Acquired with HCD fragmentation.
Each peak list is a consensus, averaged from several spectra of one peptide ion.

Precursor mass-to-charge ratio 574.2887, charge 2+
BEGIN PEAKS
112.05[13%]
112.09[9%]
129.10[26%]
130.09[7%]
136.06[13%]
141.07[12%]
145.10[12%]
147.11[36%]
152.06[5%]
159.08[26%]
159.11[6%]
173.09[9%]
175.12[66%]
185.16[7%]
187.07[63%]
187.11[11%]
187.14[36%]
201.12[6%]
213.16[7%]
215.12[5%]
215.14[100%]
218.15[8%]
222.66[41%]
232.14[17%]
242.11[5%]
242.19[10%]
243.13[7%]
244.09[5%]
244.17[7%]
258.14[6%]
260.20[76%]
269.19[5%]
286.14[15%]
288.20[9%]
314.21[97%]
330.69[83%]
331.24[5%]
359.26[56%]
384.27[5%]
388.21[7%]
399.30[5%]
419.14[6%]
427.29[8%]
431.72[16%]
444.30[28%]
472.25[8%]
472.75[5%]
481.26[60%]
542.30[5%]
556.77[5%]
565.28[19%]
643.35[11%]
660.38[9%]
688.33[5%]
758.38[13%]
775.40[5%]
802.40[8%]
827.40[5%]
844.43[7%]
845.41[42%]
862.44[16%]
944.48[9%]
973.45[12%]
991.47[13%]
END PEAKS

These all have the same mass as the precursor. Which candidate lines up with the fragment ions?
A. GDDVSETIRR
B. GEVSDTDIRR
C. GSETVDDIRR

GEVSDTDIRR, labeled B.

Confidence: 99%
Interpreted peaks: 112.09 (R-NH3 immonium), 159.08 (a2), 159.11 (internal-VS-CO), 175.12 (y1), 187.07 (b2), 187.11 (internal-VS), 258.14 (a3), 286.14 (b3), 330.69 (y5^2), 388.21 (y6^2), 419.14 (internal-SDTD), 431.72 (y7^2), 444.30 (y3), 472.25 (y8-H2O^2), 472.75 (y8-NH3^2), 481.26 (y8^2), 542.30 (y4-NH3), 565.28 (p-H2O^2), 643.35 (y5-NH3), 660.38 (y5), 758.38 (y6-NH3), 775.40 (y6), 844.43 (y7-H2O), 845.41 (y7-NH3), 862.44 (y7), 944.48 (y8-NH3), 973.45 (b9)